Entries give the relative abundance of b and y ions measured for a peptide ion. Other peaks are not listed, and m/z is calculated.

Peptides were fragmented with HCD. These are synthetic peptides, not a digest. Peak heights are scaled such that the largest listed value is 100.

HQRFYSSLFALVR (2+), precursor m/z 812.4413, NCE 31
175.119(100.0) [y1]  266.125(29.6) [b2]  274.187(7.0) [y2]
422.226(17.2) [b3]  453.714(6.3) [b7++]  510.257(19.8) [b8++]
569.294(4.8) [b4]  583.791(33.3) [b9++]  619.309(72.7) [b10++]
675.851(24.1) [b11++]  679.883(16.3) [y11++]  725.385(8.9) [b12++]
743.912(27.7) [y12++]  805.493(6.3) [y7]  892.525(16.0) [y8]
1019.506(7.0) [b8]  1055.588(18.2) [y9]  1166.574(9.2) [b9]
1202.657(36.4) [y10]  1237.611(13.0) [b10]  1350.695(12.8) [b11]
1449.764(22.8) [b12]

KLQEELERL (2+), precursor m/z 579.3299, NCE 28
132.102(0.5) [y1]  242.186(14.7) [b2]  288.203(9.6) [y2]
370.245(9.8) [b3]  417.246(8.0) [y3]  458.740(4.1) [y7++]
499.287(4.7) [b4]  513.783(16.1) [b8++]  515.282(2.7) [y8++]
530.330(11.9) [y4]  628.330(4.3) [b5]  659.372(20.9) [y5]
741.414(2.8) [b6]  788.415(41.2) [y6]  870.457(5.3) [b7]
916.473(100.0) [y7]  1029.557(71.5) [y8]

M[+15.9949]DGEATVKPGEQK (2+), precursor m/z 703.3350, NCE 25
147.113(8.5) [y1]  263.070(28.4) [b2]  275.171(24.5) [y2]
320.091(10.2) [b3]  449.134(34.9) [b4]  461.235(4.2) [y4]
479.272(4.8) [y9++]  520.171(25.1) [b5]  558.288(100.0) [y5]
572.304(79.0) [y11++]  621.218(11.2) [b6]  629.817(3.3) [y12++]
630.282(3.1) [b12++]  686.383(53.6) [y6]  720.287(23.4) [b7]
785.452(24.5) [y7]  848.382(11.8) [b8]  886.499(38.2) [y8]
957.536(50.7) [y9]  1086.579(9.5) [y10]  1131.499(18.9) [b11]
1143.600(13.8) [y11]  1258.627(3.6) [y12]  1259.557(6.5) [b12]

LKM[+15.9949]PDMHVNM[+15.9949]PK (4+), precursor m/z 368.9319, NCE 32
122.586(1.4) [y2++]  147.113(28.1) [y1]  195.114(15.9) [b3++]
242.186(36.6) [b2]  244.166(100.0) [y2]  302.660(1.9) [y5++]
361.509(1.7) [b9+++]  371.189(37.6) [y6++]  391.201(12.5) [y3]
435.204(6.7) [b7++]  436.710(26.2) [y7++]  453.879(7.5) [y11+++]
494.223(13.4) [y8++]  505.244(61.4) [y4]  541.760(8.2) [b9++]
542.749(28.6) [y9++]  604.312(52.5) [y5]  616.267(9.0) [y10++]
741.371(22.1) [y6]  872.412(2.4) [y7]

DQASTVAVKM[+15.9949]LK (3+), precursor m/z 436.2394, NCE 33
147.113(100.0) [y1]  244.093(56.9) [b2]  260.197(13.6) [y2]
268.167(2.9) [y4++]  315.130(5.7) [b3]  317.701(8.0) [y5++]
353.220(37.1) [y6++]  402.754(40.6) [y7++]  407.232(25.7) [y3]
453.278(33.7) [y8++]  496.794(60.2) [y9++]  532.313(42.5) [y10++]
535.327(32.9) [y4]  634.396(28.4) [y5]  705.433(68.9) [y6]
804.501(16.9) [y7]  905.549(5.5) [y8]